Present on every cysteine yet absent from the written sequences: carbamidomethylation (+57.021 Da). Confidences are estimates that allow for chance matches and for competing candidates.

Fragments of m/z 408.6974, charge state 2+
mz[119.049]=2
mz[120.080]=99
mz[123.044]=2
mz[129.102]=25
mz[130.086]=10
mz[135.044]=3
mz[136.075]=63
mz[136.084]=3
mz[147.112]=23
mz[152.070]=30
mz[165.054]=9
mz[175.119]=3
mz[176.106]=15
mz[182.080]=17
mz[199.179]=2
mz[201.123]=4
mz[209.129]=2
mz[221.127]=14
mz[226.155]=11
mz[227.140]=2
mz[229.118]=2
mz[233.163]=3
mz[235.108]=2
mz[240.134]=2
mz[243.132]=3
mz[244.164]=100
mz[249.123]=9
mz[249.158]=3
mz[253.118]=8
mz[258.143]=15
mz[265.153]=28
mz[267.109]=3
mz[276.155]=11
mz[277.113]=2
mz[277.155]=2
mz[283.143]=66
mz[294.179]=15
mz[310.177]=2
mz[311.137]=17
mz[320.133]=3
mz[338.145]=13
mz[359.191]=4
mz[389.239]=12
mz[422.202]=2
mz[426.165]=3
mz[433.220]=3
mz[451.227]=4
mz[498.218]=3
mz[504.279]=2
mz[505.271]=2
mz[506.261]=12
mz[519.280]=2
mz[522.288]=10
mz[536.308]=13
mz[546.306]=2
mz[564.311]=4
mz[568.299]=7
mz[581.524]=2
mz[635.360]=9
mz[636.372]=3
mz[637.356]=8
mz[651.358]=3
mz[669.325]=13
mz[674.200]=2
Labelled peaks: 147.112 (y1) | 244.164 (y2) | 359.191 (y3) | 506.261 (y4) | 669.325 (y5) | 311.137 (b2) | 129.102 (y1-H2O) | 130.086 (y1-NH3) | 226.155 (y2-H2O) | 227.140 (y2-NH3) | 283.143 (a2) | 426.165 (internal-YFD) | 120.080 (imm. F) | 136.075 (imm. Y)
Candidate sequences:
  FYFDPK (high)
Modifications: none | Formula: C42H53N7O10 | Theoretical neutral mass: 815.3854 Da | Precursor error: -6.3 ppm | Matched intensity: 58% | Protein match: Cytoplasmic dynein 1 heavy chain 1 (DYNC1H1, Q14204) | Residues: 1844-1849 | Taxon: Homo sapiens | Measured neutral mass: 815.380 Da

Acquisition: The sample derives from Homo sapiens. The protein sample was treated with trypsin for digestion. The data were collected using HCD fragmentation.